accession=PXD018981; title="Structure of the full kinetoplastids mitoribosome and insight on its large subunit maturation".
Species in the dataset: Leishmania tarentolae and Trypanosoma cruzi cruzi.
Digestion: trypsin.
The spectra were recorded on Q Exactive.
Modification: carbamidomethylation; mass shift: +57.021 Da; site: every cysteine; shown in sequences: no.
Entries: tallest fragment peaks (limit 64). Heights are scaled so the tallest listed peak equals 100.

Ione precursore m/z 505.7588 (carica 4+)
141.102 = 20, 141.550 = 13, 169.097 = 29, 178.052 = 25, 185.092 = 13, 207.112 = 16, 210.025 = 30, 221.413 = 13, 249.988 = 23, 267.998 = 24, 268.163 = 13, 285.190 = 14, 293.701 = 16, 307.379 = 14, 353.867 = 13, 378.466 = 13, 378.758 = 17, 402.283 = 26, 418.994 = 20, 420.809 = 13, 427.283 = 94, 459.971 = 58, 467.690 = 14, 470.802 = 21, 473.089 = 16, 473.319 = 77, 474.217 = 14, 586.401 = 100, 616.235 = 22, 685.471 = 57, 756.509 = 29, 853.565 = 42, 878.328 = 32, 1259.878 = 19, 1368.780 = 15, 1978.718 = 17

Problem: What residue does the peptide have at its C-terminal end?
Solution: It is arginine (R).

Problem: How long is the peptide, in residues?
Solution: 18 residues.

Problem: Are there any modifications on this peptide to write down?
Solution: No.

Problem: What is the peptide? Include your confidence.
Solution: YAEHDFDTTSPAVLAVKR (confident, 99%)

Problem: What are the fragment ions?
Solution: 141.102 -> int PA-CO; 169.097 -> int PA; 185.092 -> int SP; 207.112 -> a2; 268.163 -> int PAV; 285.190 -> y8+++; 293.701 -> y5++; 378.758 -> y7++; 402.283 -> y3; 427.283 -> y8++; 470.802 -> y9++; 473.319 -> y4; 586.401 -> y5; 616.235 -> b5; 685.471 -> y6; 756.509 -> y7; 853.565 -> y8; 878.328 -> b7

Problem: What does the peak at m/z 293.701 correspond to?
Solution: Ion: y5++. m/z: 293.701. Corresponds to the last 5 residues (LAVKR), charge 2+.

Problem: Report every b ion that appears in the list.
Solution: b5 and b7.